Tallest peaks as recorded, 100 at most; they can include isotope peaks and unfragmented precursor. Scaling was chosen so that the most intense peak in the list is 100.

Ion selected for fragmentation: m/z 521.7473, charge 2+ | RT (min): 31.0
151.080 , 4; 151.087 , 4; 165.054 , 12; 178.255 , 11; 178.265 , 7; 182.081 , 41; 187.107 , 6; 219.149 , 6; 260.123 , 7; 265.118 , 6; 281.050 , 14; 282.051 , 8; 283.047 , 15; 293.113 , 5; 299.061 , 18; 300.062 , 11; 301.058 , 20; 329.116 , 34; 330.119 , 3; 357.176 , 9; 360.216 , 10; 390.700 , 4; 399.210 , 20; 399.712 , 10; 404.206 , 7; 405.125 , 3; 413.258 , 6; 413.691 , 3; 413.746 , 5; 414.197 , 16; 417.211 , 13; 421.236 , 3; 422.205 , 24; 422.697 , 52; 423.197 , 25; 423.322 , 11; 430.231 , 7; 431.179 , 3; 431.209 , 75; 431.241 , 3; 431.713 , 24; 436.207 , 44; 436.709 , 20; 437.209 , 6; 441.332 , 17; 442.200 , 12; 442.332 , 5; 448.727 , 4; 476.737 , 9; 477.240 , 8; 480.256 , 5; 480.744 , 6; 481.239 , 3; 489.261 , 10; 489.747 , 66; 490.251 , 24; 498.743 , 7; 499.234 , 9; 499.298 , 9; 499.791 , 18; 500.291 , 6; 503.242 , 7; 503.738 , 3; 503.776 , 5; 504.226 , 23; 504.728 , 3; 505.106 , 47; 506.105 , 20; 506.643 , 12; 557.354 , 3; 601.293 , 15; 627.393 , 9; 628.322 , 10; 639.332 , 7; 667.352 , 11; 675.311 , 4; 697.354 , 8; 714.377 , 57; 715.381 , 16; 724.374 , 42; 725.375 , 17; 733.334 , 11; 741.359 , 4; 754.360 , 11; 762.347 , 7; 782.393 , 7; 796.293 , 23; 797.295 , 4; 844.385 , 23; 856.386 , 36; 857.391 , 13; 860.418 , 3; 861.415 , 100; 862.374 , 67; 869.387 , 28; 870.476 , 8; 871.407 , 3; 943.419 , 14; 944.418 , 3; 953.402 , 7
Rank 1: VSDKGNLM(ox)Y (near certain)
Formula: C44H71N11O16S | Matched intensity: 45% | Cleavages seen: 7 of 8 | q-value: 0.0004 | From protein: Glutamate receptor ionotropic, NMDA 2A (GRIN2A, Q12879) | Protein positions: 935-943 | Species: Homo sapiens | Precursor neutral mass: 1041.480 Da
Fragment matches:
  182.081 y1+ +Y
  329.116 y2+ +M(ox)
  442.200 y3+ +L
  741.359 y6+ +KGN
  856.386 y7+ +D
  943.419 y8+ +S
  187.107 b2+ +VS
  430.231 b4+ +DK
  601.293 b6+ +GN
  714.377 b7+ +L
  861.415 b8+ +M(ox)
  431.209 b8++
  265.118 y2-CH4SO+
  697.354 b7-NH3+
  844.385 b8-NH3+
  422.205 b8-H2O++
  422.697 b8-NH3++
  489.747 p-CH4SO++
  330.119 y2+ 13C
  423.197 b8-NH3++ 13C
  431.713 b8++ 13C
  490.251 p-CH4SO++ 13C
  715.381 b7+ 13C
  857.391 y7+ 13C
  944.418 y8+ 13C
Probably co-isolated: SSDDSKLEY (2+, m/z 522.23): b4+ 405.125, y5+ 639.332, b7+ 733.334, y6+ 754.360, b8+ 862.374, y7+ 869.387

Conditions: The analysed material came from Homo sapiens. The experiment did not involve protease digestion of the sample. Acquired on Orbitrap Fusion Lumos with CID.